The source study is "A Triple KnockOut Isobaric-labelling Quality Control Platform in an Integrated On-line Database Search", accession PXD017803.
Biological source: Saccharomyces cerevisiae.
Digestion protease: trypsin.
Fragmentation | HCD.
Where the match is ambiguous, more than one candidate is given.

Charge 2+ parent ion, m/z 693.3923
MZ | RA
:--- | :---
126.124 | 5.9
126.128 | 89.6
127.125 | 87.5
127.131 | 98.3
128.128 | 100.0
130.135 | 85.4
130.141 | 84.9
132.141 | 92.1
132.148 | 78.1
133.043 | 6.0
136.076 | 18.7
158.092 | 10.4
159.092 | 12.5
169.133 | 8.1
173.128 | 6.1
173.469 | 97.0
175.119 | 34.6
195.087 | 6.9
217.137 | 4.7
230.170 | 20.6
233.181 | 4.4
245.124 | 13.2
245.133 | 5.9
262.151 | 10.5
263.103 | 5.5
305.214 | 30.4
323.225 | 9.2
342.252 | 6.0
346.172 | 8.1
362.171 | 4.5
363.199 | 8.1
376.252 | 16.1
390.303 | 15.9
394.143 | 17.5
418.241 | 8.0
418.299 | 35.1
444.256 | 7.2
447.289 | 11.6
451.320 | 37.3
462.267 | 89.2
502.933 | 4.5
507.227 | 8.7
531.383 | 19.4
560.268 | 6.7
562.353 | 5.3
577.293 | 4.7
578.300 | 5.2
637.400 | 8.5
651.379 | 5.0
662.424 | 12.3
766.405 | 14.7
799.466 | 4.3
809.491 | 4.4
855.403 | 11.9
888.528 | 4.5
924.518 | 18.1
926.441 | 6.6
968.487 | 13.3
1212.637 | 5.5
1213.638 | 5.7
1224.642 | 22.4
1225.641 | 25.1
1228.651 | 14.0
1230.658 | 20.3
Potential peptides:
- [iTRAQ8plex]-IIMFDVTSR 99%
Elemental formula: C55[13C]7H104N15[15N]O17S; Mass error: +0.7 ppm
Assigned peaks:
- 158.092: y_1-NH3
- 175.119: y_1
- 245.124: y_2-NH3
- 262.151: y_2
- 305.214: cleaved tag
- 346.172: y_3-NH3
- 362.171: internal-FDV
- 363.199: y_3
- 390.303: a_1
- 394.143: internal-MFD
- 418.299: b_1
- 444.256: y_4-H2O
- 462.267: y_4
- 507.227: internal-IMFD
- 531.383: b_2
- 560.268: y_5-NH3
- 577.293: y_5
- 662.424: b_3
- 809.491: b_4
- 855.403: y_7
- 924.518: b_5
- 968.487: y_8